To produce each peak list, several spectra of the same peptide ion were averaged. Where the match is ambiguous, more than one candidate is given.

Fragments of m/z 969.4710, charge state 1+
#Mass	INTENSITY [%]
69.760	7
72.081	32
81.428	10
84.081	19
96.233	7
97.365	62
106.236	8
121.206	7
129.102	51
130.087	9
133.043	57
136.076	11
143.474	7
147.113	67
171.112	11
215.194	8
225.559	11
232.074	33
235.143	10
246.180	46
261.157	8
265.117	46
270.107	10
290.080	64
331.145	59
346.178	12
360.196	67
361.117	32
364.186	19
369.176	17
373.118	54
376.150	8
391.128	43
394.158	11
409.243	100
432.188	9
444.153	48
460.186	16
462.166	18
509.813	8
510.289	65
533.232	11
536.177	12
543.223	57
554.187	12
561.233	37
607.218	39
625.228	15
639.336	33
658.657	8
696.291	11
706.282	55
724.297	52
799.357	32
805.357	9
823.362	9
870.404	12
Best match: VAC(cam)ETYVK (almost certain, 99%)
Molecular formula: C42H68N10O14S
Monoisotopic mass: 968.4637 Da
Bond coverage: 7 of 7
Source protein: S-adenosylmethionine synthase (metK, P0A817)
Position in protein: 40-47
Residues whose order the peaks leave open: none
Ions assigned:
mz,ion
72.081,imm V
84.081,imm K-NH3
129.102,y1-H2O
133.043,imm C(cam)
136.076,imm Y
147.113,y1
171.112,b2
232.074,internal-AC(cam)
246.180,y2
265.117,internal-TY
290.080,internal-C(cam)E
331.145,b3
346.178,internal-TYV-H2O
361.117,internal-AC(cam)E
364.186,internal-TYV
373.118,internal-C(cam)ET-H2O
376.150,internal-ETY-H2O
391.128,internal-C(cam)ET
394.158,internal-ETY
409.243,y3
432.188,a4
460.186,b4
462.166,internal-AC(cam)ET
510.289,y4
533.232,a5
543.223,b5-H2O
554.187,internal-C(cam)ETY
561.233,b5
639.336,y5
696.291,a6
706.282,b6-H2O
724.297,b6
799.357,y6
805.357,b7-H2O
823.362,b7
870.404,y7

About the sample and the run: Taxonomy: Escherichia coli. Frag. method: HCD.